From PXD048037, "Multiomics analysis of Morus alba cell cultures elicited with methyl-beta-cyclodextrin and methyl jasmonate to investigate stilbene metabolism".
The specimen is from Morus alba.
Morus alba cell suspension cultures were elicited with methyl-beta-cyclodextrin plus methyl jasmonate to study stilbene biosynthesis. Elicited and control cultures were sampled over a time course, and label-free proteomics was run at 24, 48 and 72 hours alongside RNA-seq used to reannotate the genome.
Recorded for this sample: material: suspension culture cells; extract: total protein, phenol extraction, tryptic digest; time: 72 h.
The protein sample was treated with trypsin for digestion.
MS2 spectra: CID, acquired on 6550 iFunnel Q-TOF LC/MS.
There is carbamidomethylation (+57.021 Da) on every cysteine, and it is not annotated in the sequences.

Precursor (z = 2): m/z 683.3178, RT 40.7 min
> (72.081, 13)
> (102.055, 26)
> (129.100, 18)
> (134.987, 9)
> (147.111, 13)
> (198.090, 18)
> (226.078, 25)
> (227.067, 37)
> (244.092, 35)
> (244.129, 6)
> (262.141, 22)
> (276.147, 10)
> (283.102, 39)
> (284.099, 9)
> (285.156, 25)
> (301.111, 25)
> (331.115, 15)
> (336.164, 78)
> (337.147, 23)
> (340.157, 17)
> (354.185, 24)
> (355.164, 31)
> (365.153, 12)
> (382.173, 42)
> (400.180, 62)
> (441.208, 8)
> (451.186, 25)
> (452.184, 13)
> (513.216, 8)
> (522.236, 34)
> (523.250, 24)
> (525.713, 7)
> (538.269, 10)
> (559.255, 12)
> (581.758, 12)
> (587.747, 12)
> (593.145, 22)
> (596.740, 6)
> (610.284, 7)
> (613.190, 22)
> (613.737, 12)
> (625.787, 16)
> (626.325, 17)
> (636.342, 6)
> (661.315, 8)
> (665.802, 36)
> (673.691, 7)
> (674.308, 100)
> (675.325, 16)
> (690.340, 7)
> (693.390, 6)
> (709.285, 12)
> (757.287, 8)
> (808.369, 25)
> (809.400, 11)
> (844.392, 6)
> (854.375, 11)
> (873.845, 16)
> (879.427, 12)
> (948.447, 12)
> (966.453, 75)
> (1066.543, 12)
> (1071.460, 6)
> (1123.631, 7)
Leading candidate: ENGVSADGINFDK (prob. 99%)
Modifications: none
Calculated monoisotopic mass: 1364.6208 Da
Precursor mass error: +0.2 ppm
Share of listed intensity explained: 48%
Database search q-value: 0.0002
From protein: fructokinase (L484_003616, W9RP12)
Location: 82-94
Precursor neutral mass: 1364.621 Da
Interpreted peaks:
> (72.081, 13) <imm. V>
> (102.055, 26) <a1>
> (129.100, 18) <?>
> (134.987, 9) <?>
> (147.111, 13) <y1>
> (198.090, 18) <?>
> (226.078, 25) <b2-H2O>
> (227.067, 37) <b2-NH3>
> (244.092, 35) <b2>
> (244.129, 6) <y2-H2O>
> (262.141, 22) <y2>
> (276.147, 10) <?>
> (283.102, 39) <b3-H2O>
> (284.099, 9) <?>
> (285.156, 25) <internal GIN>
> (301.111, 25) <b3>
> (331.115, 15) <?>
> (336.164, 78) <?>
> (337.147, 23) <?>
> (340.157, 17) <?>
> (354.185, 24) <?>
> (355.164, 31) <?>
> (365.153, 12) <?>
> (382.173, 42) <b4-H2O>
> (400.180, 62) <b4>
> (441.208, 8) <?>
> (451.186, 25) <?>
> (452.184, 13) <?>
> (513.216, 8) <?>
> (522.236, 34) <?>
> (523.250, 24) <y4>
> (525.713, 7) <?>
> (538.269, 10) <?>
> (559.255, 12) <?>
> (581.758, 12) <?>
> (587.747, 12) <?>
> (593.145, 22) <?>
> (596.740, 6) <?>
> (610.284, 7) <y12-NH3²⁺>
> (613.190, 22) <?>
> (613.737, 12) <?>
> (625.787, 16) <?>
> (626.325, 17) <?>
> (636.342, 6) <y5>
> (661.315, 8) <?>
> (665.802, 36) <?>
> (673.691, 7) <?>
> (674.308, 100) <precursor-H2O²⁺>
> (675.325, 16) <?>
> (690.340, 7) <?>
> (693.390, 6) <?>
> (709.285, 12) <?>
> (757.287, 8) <?>
> (808.369, 25) <y7>
> (809.400, 11) <?>
> (844.392, 6) <?>
> (854.375, 11) <?>
> (873.845, 16) <?>
> (879.427, 12) <y8>
> (948.447, 12) <y9-H2O>
> (966.453, 75) <y9>
> (1066.543, 12) <?>
> (1071.460, 6) <?>
> (1123.631, 7) <?>